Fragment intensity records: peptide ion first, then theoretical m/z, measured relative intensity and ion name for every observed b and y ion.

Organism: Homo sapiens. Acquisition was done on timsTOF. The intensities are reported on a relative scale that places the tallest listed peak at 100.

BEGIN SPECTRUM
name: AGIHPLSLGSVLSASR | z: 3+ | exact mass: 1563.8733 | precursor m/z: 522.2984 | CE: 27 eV
mz  I(rel)  annotation
333.1881  25  y3
338.6925  44  b7^2+
379.2088  36  b4
420.2201  65  y4
423.7452  56  b9^2+
445.2587  35  y9^2+
467.2613  27  b10^2+
533.3042  100  y5
589.3456  14  b6
632.3726  24  y6
676.3777  35  b7
776.4261  14  y8
789.4617  28  b8
846.4832  25  b9
889.5101  21  y9
933.5153  29  b10
1032.5836  29  b11
END SPECTRUM

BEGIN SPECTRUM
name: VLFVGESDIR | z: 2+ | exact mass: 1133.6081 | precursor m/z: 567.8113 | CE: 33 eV
mz  I(rel)  annotation
213.1598  47  b2
288.2030  46  y2
360.2282  47  b3
490.2620  46  y4
619.3046  30  y5
645.3607  57  b6
676.3260  100  y6
775.3945  28  y7
922.4629  53  y8
960.5037  34  b9
1035.5470  40  y9
END SPECTRUM

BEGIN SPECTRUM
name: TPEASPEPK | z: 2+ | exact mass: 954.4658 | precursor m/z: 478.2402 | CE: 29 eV
mz  I(rel)  annotation
199.1077  50  b2
244.1656  35  y2
399.1874  31  b4
470.2609  21  y4
486.2195  22  b5
557.2930  37  y5
583.2722  28  b6
628.3301  51  y6
712.3148  27  b7
757.3727  100  y7
END SPECTRUM

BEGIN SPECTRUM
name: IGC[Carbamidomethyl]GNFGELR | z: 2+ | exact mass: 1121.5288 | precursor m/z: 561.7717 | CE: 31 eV
mz  I(rel)  annotation
288.2030  27  y2
417.2456  30  y3
474.2671  50  y4
502.2079  18  b5
621.3355  29  y5
706.2977  21  b7
735.3784  100  y6
792.3999  41  y7
835.3403  30  b8
948.4244  29  b9
952.4305  16  y8
1009.4520  69  y9
END SPECTRUM

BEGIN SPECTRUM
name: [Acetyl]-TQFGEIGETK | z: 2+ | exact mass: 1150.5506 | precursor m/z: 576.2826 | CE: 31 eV
mz  I(rel)  annotation
248.1605  20  y2
476.2140  27  b4
547.3086  100  y5
605.2566  47  b5
676.3512  78  y6
733.3727  13  y7
904.4047  11  b8
1005.4524  15  b9
END SPECTRUM

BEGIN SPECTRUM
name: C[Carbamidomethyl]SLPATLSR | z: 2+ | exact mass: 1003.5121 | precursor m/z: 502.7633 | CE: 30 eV
mz  I(rel)  annotation
248.0699  16  b2
262.1510  17  y2
361.1540  15  b3
375.2350  27  y3
476.2827  19  y4
547.3198  32  y5
630.2916  4  b6
644.3726  100  y6
743.3756  7  b7
757.4567  26  y7
844.4887  8  y8
END SPECTRUM

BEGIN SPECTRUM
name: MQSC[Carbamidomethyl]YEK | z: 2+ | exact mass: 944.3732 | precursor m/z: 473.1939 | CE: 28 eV
mz  I(rel)  annotation
260.1064  16  b2
276.1554  10  y2
347.1384  8  b3
439.2187  25  y3
599.2494  14  y4
670.2324  6  b5
686.2814  100  y5
799.2750  7  b6
814.3400  34  y6
END SPECTRUM

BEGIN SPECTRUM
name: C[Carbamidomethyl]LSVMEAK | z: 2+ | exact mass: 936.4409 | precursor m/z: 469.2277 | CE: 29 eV
mz  I(rel)  annotation
274.1220  39  b2
347.1925  25  y3
361.1540  20  b3
460.2224  33  b4
478.2330  64  y4
577.3014  69  y5
664.3334  100  y6
777.4175  16  y7
END SPECTRUM

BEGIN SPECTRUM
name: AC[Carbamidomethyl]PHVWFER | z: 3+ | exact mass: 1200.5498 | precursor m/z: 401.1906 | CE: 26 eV
mz  I(rel)  annotation
437.2219  25  y6^2+
451.2299  41  y3
466.1867  35  b4
485.7483  41  y7^2+
565.2551  15  b5
565.7637  36  y8^2+
637.3093  25  y4
736.3777  100  y5
873.4366  30  y6
END SPECTRUM

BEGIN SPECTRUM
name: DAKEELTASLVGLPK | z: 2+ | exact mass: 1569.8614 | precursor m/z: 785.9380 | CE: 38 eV
mz  I(rel)  annotation
244.1656  66  y2
315.1663  70  b3
357.2496  72  y3
414.2711  34  y4
444.2089  100  b4
513.3395  84  y5
573.2515  71  b5
626.4236  39  y6
686.3356  70  b6
713.4556  85  y7
784.4927  69  y8
787.3832  76  b7
858.4203  22  b8
885.5404  41  y9
998.6245  90  y10
1058.5364  69  b10
1127.6670  59  y11
1256.7096  78  y12
1327.7103  38  b13
END SPECTRUM

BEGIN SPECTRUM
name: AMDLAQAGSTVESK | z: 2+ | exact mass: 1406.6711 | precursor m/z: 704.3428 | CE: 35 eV
mz  I(rel)  annotation
234.1448  26  y2
318.1118  57  b3
363.1874  28  y3
431.1959  66  b4
462.2558  11  y4
502.2330  34  b5
563.3035  11  y5
630.2916  32  b6
650.3356  15  y6
701.3287  24  b7
707.3570  56  y7
758.3502  14  b8
778.3941  93  y8
906.4527  78  y9
946.4299  10  b10
977.4898  100  y10
1090.5739  13  y11
1174.5409  12  b12
1205.6008  16  y12
END SPECTRUM

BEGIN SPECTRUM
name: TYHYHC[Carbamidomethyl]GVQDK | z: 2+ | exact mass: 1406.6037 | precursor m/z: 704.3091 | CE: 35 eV
mz  I(rel)  annotation
402.1772  94  b3
546.2882  67  y5
565.2405  42  b4
702.2994  53  b5
706.3188  93  y6
843.3777  78  y7
919.3516  40  b7
1006.4411  100  y8
1018.4200  48  b8
1143.5000  74  y9
1146.4785  48  b9
1261.5055  29  b10
END SPECTRUM